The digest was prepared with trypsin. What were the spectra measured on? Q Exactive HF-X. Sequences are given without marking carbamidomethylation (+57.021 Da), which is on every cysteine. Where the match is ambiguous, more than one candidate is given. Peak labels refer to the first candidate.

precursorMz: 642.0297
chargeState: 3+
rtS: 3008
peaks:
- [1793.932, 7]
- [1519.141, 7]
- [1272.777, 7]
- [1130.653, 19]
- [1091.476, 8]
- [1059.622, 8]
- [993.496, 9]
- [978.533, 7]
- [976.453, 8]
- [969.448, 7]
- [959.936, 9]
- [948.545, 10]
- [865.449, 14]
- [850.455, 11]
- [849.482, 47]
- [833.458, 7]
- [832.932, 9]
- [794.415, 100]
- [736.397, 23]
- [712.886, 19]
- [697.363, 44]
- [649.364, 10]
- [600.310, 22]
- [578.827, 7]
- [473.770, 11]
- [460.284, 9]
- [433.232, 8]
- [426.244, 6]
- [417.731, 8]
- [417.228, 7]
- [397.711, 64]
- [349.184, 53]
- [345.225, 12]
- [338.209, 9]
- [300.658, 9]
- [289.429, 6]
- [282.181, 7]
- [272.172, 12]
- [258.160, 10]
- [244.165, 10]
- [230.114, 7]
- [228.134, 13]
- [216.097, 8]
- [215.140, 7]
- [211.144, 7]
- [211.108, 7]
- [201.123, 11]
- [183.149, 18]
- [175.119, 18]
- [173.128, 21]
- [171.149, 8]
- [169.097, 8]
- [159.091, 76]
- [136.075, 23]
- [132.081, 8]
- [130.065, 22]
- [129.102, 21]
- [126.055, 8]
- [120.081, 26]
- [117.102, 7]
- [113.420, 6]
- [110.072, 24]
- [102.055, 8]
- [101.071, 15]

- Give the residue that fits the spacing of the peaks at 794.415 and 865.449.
  The spacing comes out at 71.034. That corresponds to alanine (A), residue mass 71.037.

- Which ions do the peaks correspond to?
  175.119 (y1 +R), 600.310 (y5), 300.658 (y5^2), 697.363 (y6 +P), 349.184 (y6^2), 794.415 (y7 +P), 397.711 (y7^2), 865.449 (y8 +A), 433.232 (y8^2), 978.533 (y9 +I), 201.123 (b2 +SI), 736.397 (b7), 849.482 (b8 +L), 473.770 (b9^2 +P), 1059.622 (b10 +I), 1130.653 (b11 +A), 173.128 (a2), 169.097 (internal-AP), 183.149 (internal-LP-CO), 211.144 (internal-LP), 282.181 (internal-PIA), 101.071 (immonium Q), 102.055 (immonium E), 110.072 (immonium H)

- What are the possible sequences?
  - SIGVEHILPIAPPPQEAR	very high

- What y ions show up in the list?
  y1, y5, y6, y7, y8 and y9.

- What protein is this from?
  Probable fatty acid methyltransferase Rv3720 (Rv3720, O69687, Mycobacterium tuberculosis), residues 108 to 125.

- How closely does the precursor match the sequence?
  m/z (calc) = 642.0265; error = +4.9 ppm.